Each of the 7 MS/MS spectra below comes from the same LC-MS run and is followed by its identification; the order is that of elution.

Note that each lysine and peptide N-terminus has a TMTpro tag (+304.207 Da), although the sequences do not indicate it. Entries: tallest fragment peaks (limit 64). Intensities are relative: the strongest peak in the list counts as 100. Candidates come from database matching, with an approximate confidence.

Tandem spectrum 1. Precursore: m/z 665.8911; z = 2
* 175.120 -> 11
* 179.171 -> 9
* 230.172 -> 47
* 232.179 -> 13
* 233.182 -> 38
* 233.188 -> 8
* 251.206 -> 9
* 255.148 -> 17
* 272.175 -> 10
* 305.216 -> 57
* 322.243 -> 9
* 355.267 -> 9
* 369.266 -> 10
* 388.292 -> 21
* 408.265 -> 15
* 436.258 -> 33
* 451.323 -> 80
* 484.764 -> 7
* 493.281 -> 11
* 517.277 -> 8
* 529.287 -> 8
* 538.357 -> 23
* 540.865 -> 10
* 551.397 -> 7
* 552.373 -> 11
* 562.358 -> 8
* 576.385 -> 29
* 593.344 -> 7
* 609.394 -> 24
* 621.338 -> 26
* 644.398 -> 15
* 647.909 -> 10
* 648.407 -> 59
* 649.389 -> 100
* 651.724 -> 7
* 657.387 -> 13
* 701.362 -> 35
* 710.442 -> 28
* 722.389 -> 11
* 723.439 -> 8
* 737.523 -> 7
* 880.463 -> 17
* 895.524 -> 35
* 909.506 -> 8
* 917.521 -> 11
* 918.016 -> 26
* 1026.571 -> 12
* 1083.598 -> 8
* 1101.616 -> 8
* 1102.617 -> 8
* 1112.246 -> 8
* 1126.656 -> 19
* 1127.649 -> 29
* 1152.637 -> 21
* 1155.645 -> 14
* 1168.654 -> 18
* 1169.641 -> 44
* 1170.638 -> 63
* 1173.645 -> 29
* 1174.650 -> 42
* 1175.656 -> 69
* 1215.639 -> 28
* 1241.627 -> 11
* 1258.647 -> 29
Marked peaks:
intact tag	305.216
a1	408.265
b1	436.258
y1	451.323
b2	493.281
y2	552.373
a3	593.344
y3	609.394
b3	621.338
y4	710.442
b4	722.389
b6	880.463
y6	895.524
Interpretation: MGQTGTK
Probability: 0.99
Alternatives: none close
Modified residues: only the fixed ones
Theoretical neutral mass: 1329.7572 Da
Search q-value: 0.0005
Species: Mus musculus
Observed mass: 1329.768 Da
Residues the ladder does not order: none

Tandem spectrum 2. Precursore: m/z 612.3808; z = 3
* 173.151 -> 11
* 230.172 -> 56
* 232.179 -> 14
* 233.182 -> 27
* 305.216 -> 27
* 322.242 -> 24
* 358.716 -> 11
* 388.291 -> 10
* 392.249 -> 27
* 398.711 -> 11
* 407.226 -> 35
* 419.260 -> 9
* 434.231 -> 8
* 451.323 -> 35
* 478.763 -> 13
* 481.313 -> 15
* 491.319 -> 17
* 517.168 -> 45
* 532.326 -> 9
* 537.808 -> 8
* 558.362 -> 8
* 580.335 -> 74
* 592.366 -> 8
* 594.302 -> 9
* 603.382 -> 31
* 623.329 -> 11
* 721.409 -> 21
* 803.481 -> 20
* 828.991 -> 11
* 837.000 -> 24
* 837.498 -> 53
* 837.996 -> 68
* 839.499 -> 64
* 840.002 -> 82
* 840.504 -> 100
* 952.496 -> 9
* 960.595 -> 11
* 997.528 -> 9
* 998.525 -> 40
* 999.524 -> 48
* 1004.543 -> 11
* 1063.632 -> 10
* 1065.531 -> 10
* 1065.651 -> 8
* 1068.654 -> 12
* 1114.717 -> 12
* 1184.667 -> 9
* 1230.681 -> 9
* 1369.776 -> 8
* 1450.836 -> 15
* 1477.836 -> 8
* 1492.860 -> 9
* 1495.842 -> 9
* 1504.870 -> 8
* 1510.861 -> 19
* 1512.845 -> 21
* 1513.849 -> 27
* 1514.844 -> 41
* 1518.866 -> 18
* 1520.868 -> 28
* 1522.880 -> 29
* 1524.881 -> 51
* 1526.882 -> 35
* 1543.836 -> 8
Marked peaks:
intact tag	305.216
b1	392.249
y1	451.323
b2	491.319
b3	592.366
b4	721.409
b7	952.496
y5	1114.717
Interpretation: SVTEGSSKK
Probability: 0.90
Alternatives: none close
Modified residues: only the fixed ones
Theoretical neutral mass: 1834.0982 Da
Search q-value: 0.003
Species: Mus musculus
Observed mass: 1834.121 Da
Residues the ladder does not order: G5-S7

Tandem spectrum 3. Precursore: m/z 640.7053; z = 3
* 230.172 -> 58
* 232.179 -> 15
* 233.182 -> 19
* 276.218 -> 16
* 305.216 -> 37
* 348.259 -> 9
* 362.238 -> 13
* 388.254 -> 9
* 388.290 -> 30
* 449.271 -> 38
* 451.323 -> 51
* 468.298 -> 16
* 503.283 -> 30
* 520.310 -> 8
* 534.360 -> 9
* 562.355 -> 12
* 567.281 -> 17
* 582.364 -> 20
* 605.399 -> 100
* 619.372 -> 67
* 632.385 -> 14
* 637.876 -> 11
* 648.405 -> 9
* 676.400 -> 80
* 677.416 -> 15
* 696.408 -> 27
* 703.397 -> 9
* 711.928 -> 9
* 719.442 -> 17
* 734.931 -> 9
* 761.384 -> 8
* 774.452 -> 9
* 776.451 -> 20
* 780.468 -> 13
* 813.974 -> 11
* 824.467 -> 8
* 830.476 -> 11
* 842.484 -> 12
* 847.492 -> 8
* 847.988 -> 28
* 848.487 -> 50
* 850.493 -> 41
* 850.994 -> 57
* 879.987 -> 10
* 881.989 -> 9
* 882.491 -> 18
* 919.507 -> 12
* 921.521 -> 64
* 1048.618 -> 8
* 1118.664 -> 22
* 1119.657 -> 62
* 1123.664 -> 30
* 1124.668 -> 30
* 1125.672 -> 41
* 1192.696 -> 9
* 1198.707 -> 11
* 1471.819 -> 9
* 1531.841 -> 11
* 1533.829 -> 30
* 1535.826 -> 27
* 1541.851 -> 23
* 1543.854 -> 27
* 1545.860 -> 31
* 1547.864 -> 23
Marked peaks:
intact tag	305.216
y1	451.323
b2-CH4SO	503.283
b2	567.281
y2	582.364
precursor-CH4SO^3	619.372
y6^2	677.416
y3	696.408
y7^2	734.931
y4	824.467
y5	921.521
Interpretation: M[Oxidation]DKPQNMK
Probability: 0.90
Alternatives: none close
Modified residues: oxidation on M1
Theoretical neutral mass: 1919.0790 Da
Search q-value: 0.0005
Species: Mus musculus
Observed mass: 1919.094 Da
Residues the ladder does not order: none
Further peaks fit a co-eluting peptide: GSLNPGK [z=2] - b2 449.271, b3 562.355, y3 605.399, b4 676.400, y4 719.442, b6 830.476

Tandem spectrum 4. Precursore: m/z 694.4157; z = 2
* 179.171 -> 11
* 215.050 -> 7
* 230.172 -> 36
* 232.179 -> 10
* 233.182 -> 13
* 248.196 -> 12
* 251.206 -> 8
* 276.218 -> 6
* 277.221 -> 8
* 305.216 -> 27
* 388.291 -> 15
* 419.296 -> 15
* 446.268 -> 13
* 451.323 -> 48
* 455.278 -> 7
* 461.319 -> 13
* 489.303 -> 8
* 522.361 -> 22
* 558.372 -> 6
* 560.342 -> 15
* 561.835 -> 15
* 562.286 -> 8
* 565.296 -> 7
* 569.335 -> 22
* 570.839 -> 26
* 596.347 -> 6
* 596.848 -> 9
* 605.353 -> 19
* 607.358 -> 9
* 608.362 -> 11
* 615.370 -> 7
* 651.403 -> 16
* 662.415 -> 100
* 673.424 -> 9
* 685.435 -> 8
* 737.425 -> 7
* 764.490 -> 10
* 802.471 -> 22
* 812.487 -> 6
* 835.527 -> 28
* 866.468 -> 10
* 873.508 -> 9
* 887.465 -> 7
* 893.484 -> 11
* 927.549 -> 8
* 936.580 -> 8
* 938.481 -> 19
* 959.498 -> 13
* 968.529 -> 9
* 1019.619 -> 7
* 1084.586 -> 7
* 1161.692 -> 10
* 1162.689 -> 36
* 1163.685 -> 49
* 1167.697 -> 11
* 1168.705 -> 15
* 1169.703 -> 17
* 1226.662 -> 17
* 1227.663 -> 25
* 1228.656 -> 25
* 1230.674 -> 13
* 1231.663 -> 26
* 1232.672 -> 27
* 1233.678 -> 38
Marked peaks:
intact tag	305.216
y1	451.323
b2-CH4SO	489.303
y2	522.361
b3-CH4SO	560.342
a3	596.347
y3	651.403
precursor-CH4SO^2	662.415
b4-CH4SO	673.424
b4	737.425
y4	764.490
b5-CH4SO	802.471
y5	835.527
b5	866.468
b6-CH4SO	873.508
y6	936.580
Interpretation: M[Oxidation]TALEAK
Probability: 0.90
Alternatives: none close
Modified residues: oxidation on M1
Theoretical neutral mass: 1386.8038 Da
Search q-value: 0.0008
Species: Mus musculus
Observed mass: 1386.817 Da
Residues the ladder does not order: none

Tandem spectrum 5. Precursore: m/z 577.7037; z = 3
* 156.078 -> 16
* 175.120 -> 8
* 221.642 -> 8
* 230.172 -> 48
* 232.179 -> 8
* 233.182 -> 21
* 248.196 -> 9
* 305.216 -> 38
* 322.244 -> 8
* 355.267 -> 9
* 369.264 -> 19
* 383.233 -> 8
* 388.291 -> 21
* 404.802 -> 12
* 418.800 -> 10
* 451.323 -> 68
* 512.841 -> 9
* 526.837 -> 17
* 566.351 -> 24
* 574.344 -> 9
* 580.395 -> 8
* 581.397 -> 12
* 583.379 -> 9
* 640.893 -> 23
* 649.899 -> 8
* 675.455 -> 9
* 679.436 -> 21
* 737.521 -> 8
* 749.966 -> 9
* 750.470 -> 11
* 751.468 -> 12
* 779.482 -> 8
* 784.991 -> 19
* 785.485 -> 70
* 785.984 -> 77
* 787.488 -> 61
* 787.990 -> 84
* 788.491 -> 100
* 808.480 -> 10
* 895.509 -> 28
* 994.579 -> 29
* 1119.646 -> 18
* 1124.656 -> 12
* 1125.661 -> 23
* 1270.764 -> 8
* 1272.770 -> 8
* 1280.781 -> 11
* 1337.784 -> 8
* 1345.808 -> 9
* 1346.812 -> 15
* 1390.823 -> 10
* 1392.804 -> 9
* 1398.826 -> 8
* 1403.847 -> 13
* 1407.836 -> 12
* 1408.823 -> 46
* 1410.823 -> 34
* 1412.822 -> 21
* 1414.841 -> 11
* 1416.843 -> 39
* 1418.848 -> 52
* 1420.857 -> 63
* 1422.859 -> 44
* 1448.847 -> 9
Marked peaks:
intact tag	305.216
b1^2	369.264
b2^2	418.800
y1	451.323
b4^2	526.837
y2	566.351
b5^2	583.379
b6^2	640.893
y3	679.436
b1	737.521
y4	808.480
y5	895.509
y6	994.579
b6	1280.781
Interpretation: KVSELDK
Probability: 0.99
Alternatives: none close
Modified residues: only the fixed ones
Theoretical neutral mass: 1730.0760 Da
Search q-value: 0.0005
Species: Mus musculus
Observed mass: 1730.089 Da
Residues the ladder does not order: none

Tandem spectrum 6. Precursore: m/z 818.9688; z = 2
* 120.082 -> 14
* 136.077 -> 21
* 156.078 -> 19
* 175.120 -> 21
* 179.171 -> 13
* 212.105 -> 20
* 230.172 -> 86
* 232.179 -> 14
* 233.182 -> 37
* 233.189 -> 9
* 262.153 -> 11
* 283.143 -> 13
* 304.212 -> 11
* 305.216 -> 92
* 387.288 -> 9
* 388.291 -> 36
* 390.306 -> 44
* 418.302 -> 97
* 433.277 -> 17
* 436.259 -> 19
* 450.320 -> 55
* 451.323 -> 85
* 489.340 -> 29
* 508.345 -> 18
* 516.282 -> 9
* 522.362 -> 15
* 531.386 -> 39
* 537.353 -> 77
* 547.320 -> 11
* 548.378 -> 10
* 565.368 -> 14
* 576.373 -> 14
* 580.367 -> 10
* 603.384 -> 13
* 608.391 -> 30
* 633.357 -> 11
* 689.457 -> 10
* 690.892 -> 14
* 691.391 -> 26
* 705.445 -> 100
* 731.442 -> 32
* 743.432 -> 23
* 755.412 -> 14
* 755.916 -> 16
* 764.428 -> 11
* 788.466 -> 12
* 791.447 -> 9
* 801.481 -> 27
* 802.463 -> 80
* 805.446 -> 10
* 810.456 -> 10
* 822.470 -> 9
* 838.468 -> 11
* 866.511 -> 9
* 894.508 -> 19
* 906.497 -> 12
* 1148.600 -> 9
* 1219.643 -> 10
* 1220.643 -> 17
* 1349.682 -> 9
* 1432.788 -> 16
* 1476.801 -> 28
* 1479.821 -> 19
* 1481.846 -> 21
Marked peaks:
imm. Y	136.077
intact tag	305.216
a1	390.306
b1	418.302
y1	451.323
b2	489.340
y2	580.367
b3	603.384
b4	731.442
y3	743.432
precursor-NH3^2	810.456
a5	866.511
b5	894.508
y4	906.497
y6	1148.600
y7	1219.643
Interpretation: LANQYYEK
Probability: 0.99
Alternatives: none close
Modified residues: only the fixed ones
Theoretical neutral mass: 1635.9118 Da
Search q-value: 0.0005
Species: Mus musculus
Observed mass: 1635.923 Da
Residues the ladder does not order: none

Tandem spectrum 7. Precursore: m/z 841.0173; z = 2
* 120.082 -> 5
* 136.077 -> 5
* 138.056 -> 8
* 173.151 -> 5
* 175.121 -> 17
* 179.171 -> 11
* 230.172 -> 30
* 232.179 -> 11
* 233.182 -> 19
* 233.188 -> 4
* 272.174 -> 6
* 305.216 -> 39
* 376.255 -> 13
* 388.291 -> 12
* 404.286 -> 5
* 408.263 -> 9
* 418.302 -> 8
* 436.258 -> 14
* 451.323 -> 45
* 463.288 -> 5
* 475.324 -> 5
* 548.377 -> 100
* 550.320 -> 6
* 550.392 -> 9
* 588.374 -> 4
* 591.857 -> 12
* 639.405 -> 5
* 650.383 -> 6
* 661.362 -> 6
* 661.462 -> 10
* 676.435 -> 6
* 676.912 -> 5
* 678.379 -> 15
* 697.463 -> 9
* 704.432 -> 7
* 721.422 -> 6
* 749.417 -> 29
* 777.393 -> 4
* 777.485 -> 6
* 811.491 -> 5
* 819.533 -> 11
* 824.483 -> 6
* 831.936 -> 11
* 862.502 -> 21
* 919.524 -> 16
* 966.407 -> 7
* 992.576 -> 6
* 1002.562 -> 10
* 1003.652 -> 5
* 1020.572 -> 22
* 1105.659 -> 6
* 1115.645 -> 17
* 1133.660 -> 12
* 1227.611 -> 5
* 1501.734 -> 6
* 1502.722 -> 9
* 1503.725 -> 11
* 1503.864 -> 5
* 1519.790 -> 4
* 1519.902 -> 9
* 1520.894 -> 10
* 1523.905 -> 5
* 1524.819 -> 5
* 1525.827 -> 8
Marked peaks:
intact tag	305.216
b1	376.255
y1	451.323
b2	463.288
y2	548.377
b3	550.320
a4	650.383
y3	661.462
b4	678.379
a5	721.422
b5	749.417
y5	819.533
b6	862.502
b7	919.524
a8	992.576
b8-H2O	1002.562
y7	1003.652
b8	1020.572
a9	1105.659
b9-H2O	1115.645
b9	1133.660
Interpretation: ASSQALGTIPK
Probability: 0.99
Alternatives: none close
Modified residues: only the fixed ones
Theoretical neutral mass: 1680.0067 Da
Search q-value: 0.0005
Species: Mus musculus
Observed mass: 1680.020 Da
Residues the ladder does not order: none

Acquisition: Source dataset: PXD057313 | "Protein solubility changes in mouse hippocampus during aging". Taxonomy: Mus musculus. Conditions of this sample: run type: fraction series; material: hippocampus; fraction: 6. Peptides were produced with trypsin as the protease. The fragmentation method was HCD, and the measurements were made on Orbitrap Exploris 480.